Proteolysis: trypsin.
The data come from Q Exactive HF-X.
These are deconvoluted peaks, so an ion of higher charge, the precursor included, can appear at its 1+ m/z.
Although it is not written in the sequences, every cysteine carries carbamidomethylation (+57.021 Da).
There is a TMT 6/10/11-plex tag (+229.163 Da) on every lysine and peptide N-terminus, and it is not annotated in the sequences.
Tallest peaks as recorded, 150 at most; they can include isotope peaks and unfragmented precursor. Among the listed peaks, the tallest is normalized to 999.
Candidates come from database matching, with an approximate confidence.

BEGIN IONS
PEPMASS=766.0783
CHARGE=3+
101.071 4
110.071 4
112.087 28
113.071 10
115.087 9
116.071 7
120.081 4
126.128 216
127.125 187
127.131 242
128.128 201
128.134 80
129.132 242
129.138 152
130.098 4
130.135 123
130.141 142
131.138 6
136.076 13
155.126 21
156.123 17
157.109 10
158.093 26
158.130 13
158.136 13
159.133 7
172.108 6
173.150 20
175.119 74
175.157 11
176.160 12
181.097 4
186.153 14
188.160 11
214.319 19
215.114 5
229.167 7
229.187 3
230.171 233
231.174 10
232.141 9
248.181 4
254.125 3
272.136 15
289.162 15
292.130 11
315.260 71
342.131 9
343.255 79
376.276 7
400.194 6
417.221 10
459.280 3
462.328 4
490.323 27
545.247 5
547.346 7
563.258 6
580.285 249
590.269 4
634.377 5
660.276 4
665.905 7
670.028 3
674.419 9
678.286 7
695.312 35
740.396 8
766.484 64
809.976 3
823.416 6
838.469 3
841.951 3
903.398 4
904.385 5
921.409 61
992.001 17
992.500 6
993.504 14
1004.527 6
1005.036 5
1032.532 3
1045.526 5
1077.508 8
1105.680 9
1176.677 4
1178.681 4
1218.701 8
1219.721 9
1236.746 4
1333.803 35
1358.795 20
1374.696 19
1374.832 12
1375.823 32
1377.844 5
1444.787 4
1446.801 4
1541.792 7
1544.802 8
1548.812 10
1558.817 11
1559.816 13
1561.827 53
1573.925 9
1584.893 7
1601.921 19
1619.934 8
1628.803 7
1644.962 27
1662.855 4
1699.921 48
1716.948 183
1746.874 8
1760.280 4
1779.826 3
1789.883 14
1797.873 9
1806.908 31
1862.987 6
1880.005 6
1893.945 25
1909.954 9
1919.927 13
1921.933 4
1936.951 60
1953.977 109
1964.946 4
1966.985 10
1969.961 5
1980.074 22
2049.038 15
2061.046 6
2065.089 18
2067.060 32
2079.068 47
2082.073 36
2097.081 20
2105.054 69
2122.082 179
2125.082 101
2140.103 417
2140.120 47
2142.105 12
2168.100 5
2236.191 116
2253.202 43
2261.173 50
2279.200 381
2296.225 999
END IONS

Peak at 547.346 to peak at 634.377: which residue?
A residue mass of 87.032, that of serine (S), matches the observed gap of 87.031.

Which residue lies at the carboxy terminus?
Arginine [R].

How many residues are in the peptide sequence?
16 amino acid residues.

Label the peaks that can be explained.
175.119 is y1, 232.141 is y2, 289.162 is y3, 417.221 is y4, 580.285 is y5, 695.312 is y6, 921.409 is y8, 1077.508 is y9, 1548.812 is y11, 1662.855 is y12, 1806.908 is y14, 1953.977 is y15, 343.255 is b1, 490.323 is b2, 547.346 is b3, 634.377 is b4, 1105.680 is b6, 1219.721 is b7, 1375.823 is b8, 1601.921 is b10, 1716.948 is b11, 1880.005 is b12, 2065.089 is b14, 157.109 is y1-H2O, 158.093 is y1-NH3, 215.114 is y2-NH3, 272.136 is y3-NH3, 400.194 is y4-NH3, 563.258 is y5-NH3, 678.286 is y6-NH3, 903.398 is y8-H2O, 904.385 is y8-NH3, 823.416 is y12-NH3 2+, 1789.883 is y14-NH3, 1936.951 is y15-NH3, 1358.795 is b8-NH3, 1584.893 is b10-NH3, 1699.921 is b11-NH3, 1862.987 is b12-NH3, 315.260 is a1, 462.328 is a2, 1573.925 is a10, 2296.225 is precursor, 292.130 is internal FGS, 342.131 is internal PED, 101.071 is imm(Q), 112.087 is imm(R-NH3), 120.081 is imm(F), 136.076 is imm(Y), 230.171 is intact tag, 126.128 is tag reporter, 127.125 is tag reporter, 127.131 is tag reporter, 128.128 is tag reporter, 128.134 is tag reporter, 129.132 is tag reporter, 129.138 is tag reporter, 130.135 is tag reporter, 130.141 is tag reporter, 131.138 is tag reporter, 231.174 is intact tag 13C

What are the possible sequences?
IFGSNKNRPEDYQGGR
ID confidence: 99%
Other candidates: n/a

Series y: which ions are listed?
y1, y2, y3, y4, y5, y6, y8, y9, y11, y12, y14 and y15.

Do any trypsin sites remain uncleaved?
Yes; the enzyme missed 1, after K6.

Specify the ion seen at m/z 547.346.
m/z 547.346: b3, the first 3 residues (IFG), charge 1+.